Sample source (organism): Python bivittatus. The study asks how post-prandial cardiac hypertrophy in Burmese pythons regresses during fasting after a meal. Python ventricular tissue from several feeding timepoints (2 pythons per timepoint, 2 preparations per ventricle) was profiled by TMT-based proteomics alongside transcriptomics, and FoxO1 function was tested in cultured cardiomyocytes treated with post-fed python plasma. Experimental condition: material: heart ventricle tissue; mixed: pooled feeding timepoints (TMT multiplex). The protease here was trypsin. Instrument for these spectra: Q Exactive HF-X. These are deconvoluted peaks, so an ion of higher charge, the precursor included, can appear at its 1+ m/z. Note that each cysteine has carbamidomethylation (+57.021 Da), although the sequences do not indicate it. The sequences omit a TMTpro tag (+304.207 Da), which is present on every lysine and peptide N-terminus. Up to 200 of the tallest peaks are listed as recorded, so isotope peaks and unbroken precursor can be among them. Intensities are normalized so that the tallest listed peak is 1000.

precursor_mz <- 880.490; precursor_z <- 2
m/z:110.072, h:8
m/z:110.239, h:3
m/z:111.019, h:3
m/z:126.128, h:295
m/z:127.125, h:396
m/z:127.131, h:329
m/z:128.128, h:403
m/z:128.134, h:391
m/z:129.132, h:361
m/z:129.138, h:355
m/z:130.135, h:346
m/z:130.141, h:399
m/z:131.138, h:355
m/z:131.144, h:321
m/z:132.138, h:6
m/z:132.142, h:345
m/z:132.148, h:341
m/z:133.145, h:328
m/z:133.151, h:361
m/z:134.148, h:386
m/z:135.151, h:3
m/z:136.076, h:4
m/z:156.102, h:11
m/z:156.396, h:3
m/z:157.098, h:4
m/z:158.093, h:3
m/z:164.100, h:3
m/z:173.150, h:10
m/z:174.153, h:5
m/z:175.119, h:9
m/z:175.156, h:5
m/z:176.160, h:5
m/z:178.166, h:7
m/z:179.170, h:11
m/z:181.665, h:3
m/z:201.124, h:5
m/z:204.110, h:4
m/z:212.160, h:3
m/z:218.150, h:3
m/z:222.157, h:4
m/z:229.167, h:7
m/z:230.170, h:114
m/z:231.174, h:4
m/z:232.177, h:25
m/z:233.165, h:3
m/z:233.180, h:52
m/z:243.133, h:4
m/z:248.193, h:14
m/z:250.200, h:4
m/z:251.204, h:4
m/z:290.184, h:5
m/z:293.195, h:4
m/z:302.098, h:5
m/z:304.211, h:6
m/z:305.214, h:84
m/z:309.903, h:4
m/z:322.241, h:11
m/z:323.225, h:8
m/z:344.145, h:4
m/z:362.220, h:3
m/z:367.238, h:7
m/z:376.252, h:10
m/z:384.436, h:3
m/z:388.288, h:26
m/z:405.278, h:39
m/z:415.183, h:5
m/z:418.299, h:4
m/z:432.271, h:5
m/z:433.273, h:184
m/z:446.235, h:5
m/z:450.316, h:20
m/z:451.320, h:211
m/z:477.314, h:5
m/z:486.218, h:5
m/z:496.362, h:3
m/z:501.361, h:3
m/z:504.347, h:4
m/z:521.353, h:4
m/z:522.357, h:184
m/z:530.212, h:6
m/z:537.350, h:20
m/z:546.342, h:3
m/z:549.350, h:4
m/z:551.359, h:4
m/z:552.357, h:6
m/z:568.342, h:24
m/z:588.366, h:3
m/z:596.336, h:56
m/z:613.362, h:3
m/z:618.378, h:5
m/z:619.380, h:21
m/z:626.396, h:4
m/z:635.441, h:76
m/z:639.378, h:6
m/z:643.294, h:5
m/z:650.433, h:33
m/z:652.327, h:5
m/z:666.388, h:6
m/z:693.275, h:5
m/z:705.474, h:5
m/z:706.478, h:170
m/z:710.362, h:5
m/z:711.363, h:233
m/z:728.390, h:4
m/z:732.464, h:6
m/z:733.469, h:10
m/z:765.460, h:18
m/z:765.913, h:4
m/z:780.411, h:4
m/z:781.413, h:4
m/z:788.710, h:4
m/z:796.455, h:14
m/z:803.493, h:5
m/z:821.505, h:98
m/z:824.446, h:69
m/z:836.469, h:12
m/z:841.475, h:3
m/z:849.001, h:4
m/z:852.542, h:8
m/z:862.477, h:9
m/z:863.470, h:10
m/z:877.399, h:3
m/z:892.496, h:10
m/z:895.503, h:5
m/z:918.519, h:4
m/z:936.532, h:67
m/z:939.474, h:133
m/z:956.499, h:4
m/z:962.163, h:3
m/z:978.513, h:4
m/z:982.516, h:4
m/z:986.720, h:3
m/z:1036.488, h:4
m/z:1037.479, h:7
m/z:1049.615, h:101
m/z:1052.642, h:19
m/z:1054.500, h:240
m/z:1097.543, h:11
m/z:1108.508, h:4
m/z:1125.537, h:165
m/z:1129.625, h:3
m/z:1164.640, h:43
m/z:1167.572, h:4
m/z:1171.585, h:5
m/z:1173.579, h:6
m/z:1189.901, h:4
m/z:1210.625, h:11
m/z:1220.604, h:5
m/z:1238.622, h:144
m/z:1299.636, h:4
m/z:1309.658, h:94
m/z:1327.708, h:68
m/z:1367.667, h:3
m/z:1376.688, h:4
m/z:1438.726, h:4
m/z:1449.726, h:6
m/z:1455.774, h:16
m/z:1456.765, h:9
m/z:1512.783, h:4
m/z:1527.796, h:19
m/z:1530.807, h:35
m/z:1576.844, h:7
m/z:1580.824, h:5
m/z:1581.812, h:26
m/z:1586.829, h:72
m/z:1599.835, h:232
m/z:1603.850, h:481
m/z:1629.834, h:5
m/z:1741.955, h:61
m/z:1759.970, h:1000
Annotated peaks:
m/z 451.320: y(1) +K
m/z 522.357: y(2) +A
m/z 635.441: y(3) +L
m/z 706.478: y(4) +A
m/z 821.505: y(5) +D
m/z 936.532: y(6) +D
m/z 1049.615: y(7) +I
m/z 1164.640: y(8) +D
m/z 1327.708: y(9) +Y
m/z 433.273: b(1) +Q
m/z 596.336: b(2) +Y
m/z 711.363: b(3) +D
m/z 824.446: b(4) +I
m/z 939.474: b(5) +D
m/z 1054.500: b(6) +D
m/z 1125.537: b(7) +A
m/z 1238.622: b(8) +L
m/z 1309.658: b(9) +A
m/z 504.347: y(2)-H2O
m/z 803.493: y(5)-H2O
m/z 918.519: y(6)-H2O
m/z 1036.488: b(6)-H2O
m/z 1037.479: b(6)-NH3
m/z 1108.508: b(7)-NH3
m/z 1220.604: b(8)-H2O
m/z 405.278: a(1)
m/z 568.342: a(2)
m/z 796.455: a(4)
m/z 1097.543: a(7)
m/z 1210.625: a(8)
m/z 1759.970: p
m/z 302.098: internal-DDA
m/z 344.145: internal-DID
m/z 415.183: internal-IDDA
m/z 136.076: imm(Y)
m/z 305.214: cleaved tag
m/z 126.128: reporter ion
m/z 127.125: reporter ion
m/z 127.131: reporter ion
m/z 128.128: reporter ion
m/z 128.134: reporter ion
m/z 129.132: reporter ion
m/z 129.138: reporter ion
m/z 130.135: reporter ion
m/z 130.141: reporter ion
m/z 131.138: reporter ion
m/z 131.144: reporter ion
m/z 132.138: reporter ion
m/z 132.142: reporter ion
m/z 132.148: reporter ion
m/z 133.145: reporter ion
m/z 133.151: reporter ion
m/z 134.148: reporter ion
m/z 135.151: reporter ion
First choice: QYDIDDALAK, 99%
Elemental formula: C66[13C]14H128N14[15N]4O25
Explained intensity: 84%
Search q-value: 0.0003
Protein: Plectin isoform X1 (LOC103048428, A0A9F3QTW4)
Position in protein: 4211-4220
Observed mass: 1758.965 Da